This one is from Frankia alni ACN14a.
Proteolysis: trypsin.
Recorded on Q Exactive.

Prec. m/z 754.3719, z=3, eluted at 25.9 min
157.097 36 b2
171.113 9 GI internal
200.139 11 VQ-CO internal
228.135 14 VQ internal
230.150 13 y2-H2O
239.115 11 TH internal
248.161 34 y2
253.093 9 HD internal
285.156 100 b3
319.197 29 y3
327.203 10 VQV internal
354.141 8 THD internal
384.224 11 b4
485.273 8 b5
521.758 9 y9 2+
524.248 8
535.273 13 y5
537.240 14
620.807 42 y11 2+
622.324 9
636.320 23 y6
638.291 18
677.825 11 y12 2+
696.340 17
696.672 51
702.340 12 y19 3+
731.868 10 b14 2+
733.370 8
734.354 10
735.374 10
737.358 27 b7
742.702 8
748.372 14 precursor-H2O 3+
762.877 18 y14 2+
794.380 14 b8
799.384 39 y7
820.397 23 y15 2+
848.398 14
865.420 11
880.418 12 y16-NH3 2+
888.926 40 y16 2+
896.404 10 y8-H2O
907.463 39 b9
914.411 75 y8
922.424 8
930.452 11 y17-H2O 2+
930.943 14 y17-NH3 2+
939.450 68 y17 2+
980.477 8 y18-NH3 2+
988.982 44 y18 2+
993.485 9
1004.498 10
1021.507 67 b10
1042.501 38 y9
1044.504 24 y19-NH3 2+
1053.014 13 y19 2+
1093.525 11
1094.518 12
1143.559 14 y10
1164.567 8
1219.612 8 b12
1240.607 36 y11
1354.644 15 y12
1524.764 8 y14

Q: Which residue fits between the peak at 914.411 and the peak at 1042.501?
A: Observed 128.090, residue mass 128.095, matched to lysine (K).

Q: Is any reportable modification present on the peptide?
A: Modifications to report: none.

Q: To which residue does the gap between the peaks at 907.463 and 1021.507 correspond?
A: Delta = 114.044; match: asparagine (N) (residue mass 114.043).

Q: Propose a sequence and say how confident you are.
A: {"GVQVTHDGINPTKDYTSEATK": "99%"}